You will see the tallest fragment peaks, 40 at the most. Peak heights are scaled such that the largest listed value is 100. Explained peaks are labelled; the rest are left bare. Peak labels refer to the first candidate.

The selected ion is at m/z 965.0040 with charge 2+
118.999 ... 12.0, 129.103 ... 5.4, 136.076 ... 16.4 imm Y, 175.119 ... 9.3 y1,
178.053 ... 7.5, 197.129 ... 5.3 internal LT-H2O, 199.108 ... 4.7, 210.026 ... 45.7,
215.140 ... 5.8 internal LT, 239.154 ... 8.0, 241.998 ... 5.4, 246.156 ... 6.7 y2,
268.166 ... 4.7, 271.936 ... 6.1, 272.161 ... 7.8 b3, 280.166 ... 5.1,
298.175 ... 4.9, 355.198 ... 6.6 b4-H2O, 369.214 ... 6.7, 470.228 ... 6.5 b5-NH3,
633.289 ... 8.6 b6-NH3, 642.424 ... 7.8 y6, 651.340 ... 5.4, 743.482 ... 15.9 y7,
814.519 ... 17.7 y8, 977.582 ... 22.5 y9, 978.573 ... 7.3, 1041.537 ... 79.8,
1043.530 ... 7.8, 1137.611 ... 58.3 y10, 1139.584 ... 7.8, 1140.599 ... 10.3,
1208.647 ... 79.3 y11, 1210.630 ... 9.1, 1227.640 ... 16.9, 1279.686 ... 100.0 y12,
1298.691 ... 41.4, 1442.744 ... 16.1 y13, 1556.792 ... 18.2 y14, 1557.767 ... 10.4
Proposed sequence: TGLTNYAAC[+57.0215]YATGLLLAR - 90%
Theoretical neutral mass: 1927.9826 Da | Explained intensity: 57% | Protein: Ribosomal L18p/L5e family (ACA1_378220, L8GRC7) | Location: 90-107 | Organism: Acanthamoeba castellanii | Neutral mass: 1927.993 Da

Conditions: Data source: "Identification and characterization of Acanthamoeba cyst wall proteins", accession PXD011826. Sample organism: Acanthamoeba castellanii str. Neff. Sample details: strain: Neff; material: purified mature cyst walls. For digestion, trypsin was used.